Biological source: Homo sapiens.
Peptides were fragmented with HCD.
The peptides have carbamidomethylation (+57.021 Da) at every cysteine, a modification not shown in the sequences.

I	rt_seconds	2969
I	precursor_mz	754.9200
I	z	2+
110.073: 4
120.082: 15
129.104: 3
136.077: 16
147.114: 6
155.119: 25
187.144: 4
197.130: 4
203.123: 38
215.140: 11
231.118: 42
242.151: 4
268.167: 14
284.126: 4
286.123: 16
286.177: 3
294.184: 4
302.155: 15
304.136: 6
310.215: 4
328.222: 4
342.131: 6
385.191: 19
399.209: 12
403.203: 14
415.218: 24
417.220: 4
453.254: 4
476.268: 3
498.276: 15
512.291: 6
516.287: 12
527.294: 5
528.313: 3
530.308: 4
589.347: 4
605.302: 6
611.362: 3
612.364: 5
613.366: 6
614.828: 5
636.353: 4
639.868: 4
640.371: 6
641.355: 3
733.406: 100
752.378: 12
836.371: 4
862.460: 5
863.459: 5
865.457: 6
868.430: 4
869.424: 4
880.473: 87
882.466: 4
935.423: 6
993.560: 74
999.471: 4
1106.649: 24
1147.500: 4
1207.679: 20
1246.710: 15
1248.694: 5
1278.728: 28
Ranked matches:
  VMATLLFPGREFK (prob. 0.99)
Modified residues: none; Chemical formula: C71H113N17O17S; Calculated mass: 1507.8221 Da; Error: +2.2 ppm; Intensity explained: 73%; Bonds covered: 9 of 12; Protein: Methylthioribulose-1-phosphate dehydratase (APIP, Q96GX9); Species: Homo sapiens; Observed mass: 1507.825 Da; Residues whose order the peaks leave open: V1-M2, G9-E11
Peak assignments:
147.114 → y1
294.184 → y2
636.353 → y5
733.406 → y6
880.473 → y7
993.560 → y8
1106.649 → y9
1207.679 → y10
1278.728 → y11
639.868 → y11++
231.118 → b2
302.155 → b3
403.203 → b4
516.287 → b5
129.104 → y1-H2O
862.460 → y7-H2O
385.191 → b4-H2O
498.276 → b5-H2O
611.362 → b6-H2O
203.123 → a2
187.144 → int TL-CO
197.130 → int TL-H2O
215.140 → int TL
268.167 → int ATL-H2O
286.123 → int MAT-H2O
286.177 → int ATL
304.136 → int MAT
417.220 → int MATL
120.082 → immonium F
640.371 → y11++ M+1
863.459 → y7-H2O M+1